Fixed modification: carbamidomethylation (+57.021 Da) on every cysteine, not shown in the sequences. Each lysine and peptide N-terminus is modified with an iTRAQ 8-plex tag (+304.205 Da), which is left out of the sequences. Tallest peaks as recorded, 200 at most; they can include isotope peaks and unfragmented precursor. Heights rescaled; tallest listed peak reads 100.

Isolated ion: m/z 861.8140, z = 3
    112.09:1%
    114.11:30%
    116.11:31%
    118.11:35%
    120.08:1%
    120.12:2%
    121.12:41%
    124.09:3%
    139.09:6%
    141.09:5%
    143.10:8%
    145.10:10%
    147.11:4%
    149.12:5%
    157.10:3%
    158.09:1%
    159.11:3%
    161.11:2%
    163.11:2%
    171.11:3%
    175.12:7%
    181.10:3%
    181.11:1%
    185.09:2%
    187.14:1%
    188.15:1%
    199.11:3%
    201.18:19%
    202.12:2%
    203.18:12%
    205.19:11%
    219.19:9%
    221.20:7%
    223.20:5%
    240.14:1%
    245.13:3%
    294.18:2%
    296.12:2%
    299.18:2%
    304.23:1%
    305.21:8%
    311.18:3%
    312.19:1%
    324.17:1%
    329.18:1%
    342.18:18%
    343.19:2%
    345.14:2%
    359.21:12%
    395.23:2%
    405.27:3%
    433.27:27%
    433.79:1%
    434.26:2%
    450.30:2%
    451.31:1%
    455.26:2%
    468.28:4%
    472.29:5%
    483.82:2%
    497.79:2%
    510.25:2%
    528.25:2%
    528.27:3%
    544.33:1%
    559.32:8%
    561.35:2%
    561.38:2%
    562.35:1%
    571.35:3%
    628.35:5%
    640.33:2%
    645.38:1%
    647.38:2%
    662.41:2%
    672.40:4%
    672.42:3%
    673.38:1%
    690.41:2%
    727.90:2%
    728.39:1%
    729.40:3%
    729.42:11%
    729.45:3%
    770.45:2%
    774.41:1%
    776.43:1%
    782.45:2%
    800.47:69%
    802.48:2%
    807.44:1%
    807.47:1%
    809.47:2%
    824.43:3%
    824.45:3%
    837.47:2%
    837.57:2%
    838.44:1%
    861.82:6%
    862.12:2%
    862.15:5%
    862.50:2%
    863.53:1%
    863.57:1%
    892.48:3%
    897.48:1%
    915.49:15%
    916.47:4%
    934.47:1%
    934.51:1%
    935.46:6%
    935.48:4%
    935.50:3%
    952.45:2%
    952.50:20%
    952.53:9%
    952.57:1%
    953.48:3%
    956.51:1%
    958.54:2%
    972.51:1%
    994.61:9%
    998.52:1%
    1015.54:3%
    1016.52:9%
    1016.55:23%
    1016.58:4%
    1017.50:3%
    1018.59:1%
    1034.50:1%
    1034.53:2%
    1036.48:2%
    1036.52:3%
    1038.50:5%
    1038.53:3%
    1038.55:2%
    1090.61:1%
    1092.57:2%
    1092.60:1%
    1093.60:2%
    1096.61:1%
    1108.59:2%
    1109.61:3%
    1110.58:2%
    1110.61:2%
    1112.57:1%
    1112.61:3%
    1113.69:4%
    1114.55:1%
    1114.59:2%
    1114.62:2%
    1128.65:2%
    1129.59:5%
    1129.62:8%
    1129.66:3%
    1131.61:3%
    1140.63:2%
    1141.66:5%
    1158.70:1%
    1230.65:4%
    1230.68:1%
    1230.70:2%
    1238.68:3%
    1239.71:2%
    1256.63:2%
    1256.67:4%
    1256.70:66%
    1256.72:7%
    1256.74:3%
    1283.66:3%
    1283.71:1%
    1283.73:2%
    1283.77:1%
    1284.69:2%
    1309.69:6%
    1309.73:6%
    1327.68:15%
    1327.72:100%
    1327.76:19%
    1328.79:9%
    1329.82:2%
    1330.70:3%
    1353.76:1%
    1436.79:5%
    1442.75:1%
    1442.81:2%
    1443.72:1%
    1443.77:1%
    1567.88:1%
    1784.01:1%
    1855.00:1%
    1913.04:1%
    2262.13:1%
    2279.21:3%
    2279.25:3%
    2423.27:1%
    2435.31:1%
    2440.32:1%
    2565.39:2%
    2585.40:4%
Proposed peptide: QKEFDPTITDAGLSLPSR
Probability: 0.99
Modified residues: only the fixed ones
Calculated monoisotopic mass: 2582.4165 Da
Matched intensity: 57%
Bond coverage: 15 of 17
Protein: Caldesmon 1 (CALD1, A0ABI7WYJ1)
Residues: 188-205
Species: Felis catus
Precursor neutral mass: 2582.420 Da
Order not shown by the fragments: K2-E3, P16-S17
Labelled peaks:
mz,ion
175.12,y(1) +R
359.21,y(3) +PS
472.29,y(4) +L
559.32,y(5) +S
672.40,y(6) +L
729.42,y(7) +G
800.47,y(8) +A
915.49,y(9) +D
1016.55,y(10) +T
1129.62,y(11) +I
1230.65,y(12) +T
1327.72,y(13) +P
1442.75,y(14) +D
433.27,b(1) +Q
994.61,b(3) +KE
1141.66,b(4) +F
571.35,b(4)²⁺
1256.70,b(5) +D
1353.76,b(6) +P
727.90,b(7)²⁺ +T
1567.88,b(8) +I
892.48,b(10)²⁺ +TD
1855.00,b(11) +A
956.51,b(12)²⁺ +G
158.09,y(1)-NH3
245.13,y(2)-NH3
342.18,y(3)-NH3
455.26,y(4)-NH3
782.45,y(8)-H2O
897.48,y(9)-H2O
998.52,y(10)-H2O
1112.61,y(11)-NH3
1309.73,y(13)-H2O
1238.68,b(5)-H2O
1436.79,b(7)-H2O
405.27,a(1)
837.57,a(2)
1113.69,a(4)
861.82,p³⁺
171.11,GL internal
181.10,PT-H2O internal
185.09,PS internal
199.11,PT internal
294.18,PTI-H2O internal
312.19,PTI internal
345.14,TDAG internal
562.35,KE internal
112.09,R-NH3 immonium
305.21,intact tag
114.11,reporter ion
116.11,reporter ion
118.11,reporter ion
120.12,reporter ion
121.12,reporter ion
862.15,p³⁺+i

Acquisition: Source organism: Felis catus. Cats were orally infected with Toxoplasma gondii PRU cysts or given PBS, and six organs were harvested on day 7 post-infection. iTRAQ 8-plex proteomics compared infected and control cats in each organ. Conditions of this sample: time: 7 days post-infection. Digested with trypsin. Data acquired on TripleTOF 5600.